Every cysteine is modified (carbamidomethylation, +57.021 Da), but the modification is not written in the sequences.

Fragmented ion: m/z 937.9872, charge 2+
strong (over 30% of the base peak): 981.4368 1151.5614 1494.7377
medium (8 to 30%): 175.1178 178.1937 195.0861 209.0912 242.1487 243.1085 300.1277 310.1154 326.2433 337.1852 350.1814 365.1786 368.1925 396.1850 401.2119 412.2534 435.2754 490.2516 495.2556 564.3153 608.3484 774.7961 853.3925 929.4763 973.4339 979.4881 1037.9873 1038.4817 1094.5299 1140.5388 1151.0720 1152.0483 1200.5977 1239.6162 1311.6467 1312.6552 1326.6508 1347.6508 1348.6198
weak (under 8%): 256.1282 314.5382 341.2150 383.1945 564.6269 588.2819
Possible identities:
  ALGVAVGGGVDGSRDELFR | probable
PTMs: none
Chemical formula: C80H131N25O27
Monoisotopic mass: 1873.9646 Da
Precursor mass error: -2.5 ppm
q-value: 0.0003
Species: Homo sapiens
Observed mass: 1873.960 Da
Residues the ladder does not order: A1-G3, V6-V10, G12-D15, L17-F18
Peak assignments:
- y1+, 175.12
- b3+, 242.15
- b4+, 341.22
- b5+, 412.25
- y3+, 435.28
- y4+, 564.32
- y10-H2O++, 588.28
- p-NH3++, 929.48
- y8+, 979.49
- y9+, 1094.53
- b15+, 1311.65
- b15+ M+1, 1312.66
- y13-NH3+, 1347.65

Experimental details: The sample was taken from Homo sapiens. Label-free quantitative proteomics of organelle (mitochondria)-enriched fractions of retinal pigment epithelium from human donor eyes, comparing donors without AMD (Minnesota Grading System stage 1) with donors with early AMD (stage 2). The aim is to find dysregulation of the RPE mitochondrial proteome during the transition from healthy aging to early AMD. Sample conditions: material: retinal pigment epithelium, organelle-enriched fraction; clinical group: no AMD (Minnesota Grading System stage 1). The peptides come from proteins digested with trypsin. Measurements were performed with Orbitrap Fusion Lumos as the instrument.